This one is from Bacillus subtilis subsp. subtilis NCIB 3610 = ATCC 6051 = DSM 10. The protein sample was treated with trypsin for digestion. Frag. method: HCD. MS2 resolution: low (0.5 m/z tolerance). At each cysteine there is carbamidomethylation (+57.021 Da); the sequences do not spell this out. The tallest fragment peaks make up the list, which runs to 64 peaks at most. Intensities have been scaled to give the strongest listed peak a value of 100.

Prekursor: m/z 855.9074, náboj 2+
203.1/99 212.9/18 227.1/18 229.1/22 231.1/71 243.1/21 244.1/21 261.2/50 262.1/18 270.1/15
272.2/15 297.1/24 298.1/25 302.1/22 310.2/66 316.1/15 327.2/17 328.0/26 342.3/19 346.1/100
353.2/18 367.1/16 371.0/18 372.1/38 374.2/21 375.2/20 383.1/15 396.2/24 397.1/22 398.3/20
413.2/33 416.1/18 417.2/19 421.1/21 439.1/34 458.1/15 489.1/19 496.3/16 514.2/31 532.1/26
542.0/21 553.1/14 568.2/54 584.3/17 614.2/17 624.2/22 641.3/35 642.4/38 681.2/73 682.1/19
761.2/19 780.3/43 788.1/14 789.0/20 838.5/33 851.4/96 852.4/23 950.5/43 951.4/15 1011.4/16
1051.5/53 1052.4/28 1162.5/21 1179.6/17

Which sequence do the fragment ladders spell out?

In neutral form, the 2+ precursor at m/z 855.9074 has a mass of 1709.800 Da.

For the y series, read from the C-terminus and start from water plus a proton (19.018):
y2 310.2: +291.2 = possibly C(+57.02) + M, or K/Q + Y
y3 439.1: +128.9 = E
y4 568.2: +129.1 = E
y5 681.2: +113.0 = L/I
y6 780.3: +99.1 = V
y7 851.4: +71.1 = A
y8 950.5: +99.1 = V
y9 1051.5: +101.0 = T
y10 1179.6: +128.1 = K/Q
Remainder from the last y ion to MH+: 531.2 = a gap that this step does not resolve

Reading the b ions from the N-terminus, with a proton (1.007) as the start:
b2 231.1: +230.1 = possibly D + D, or E + T, or M + V
b3 346.1: +115.0 = D
b? 532.1: +186.0 = possibly W, or A + D, or E + G, or S + V
b? 761.2: +229.1 = possibly D + N, or K/Q + T

Together the steps give [gap 230.1]D[gap 186.0](K/Q)TVAVLEE[gap 291.2], with each open stretch written as its mass. Leu and Ile weigh the same, so both are written L.

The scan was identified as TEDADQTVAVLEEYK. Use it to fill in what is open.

TE weighs 230.090, for the gap of 230.1.
AD weighs 186.064, for the gap of 186.0.
YK weighs 291.158, for the gap of 291.2.
Its calculated mass is 1709.800 Da, and the precursor gives 1709.800.

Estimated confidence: high
Annotated peaks: 203.1 a2 | 212.9 b2-H2O | 231.1 b2 | 310.2 y2 | 328.0 b3-H2O | 346.1 b3 | 417.2 b4 or y7-H2O++ | 439.1 y3 | 514.2 b5-H2O | 532.1 b5 | 568.2 y4 | 681.2 y5 | 682.1 y5 M+1 | 761.2 b7 | 780.3 y6 | 851.4 y7 | 852.4 y7 M+1 | 950.5 y8 | 951.4 y8 M+1 | 1051.5 y9 | 1052.4 y9 M+1 | 1162.5 y10-NH3 | 1179.6 y10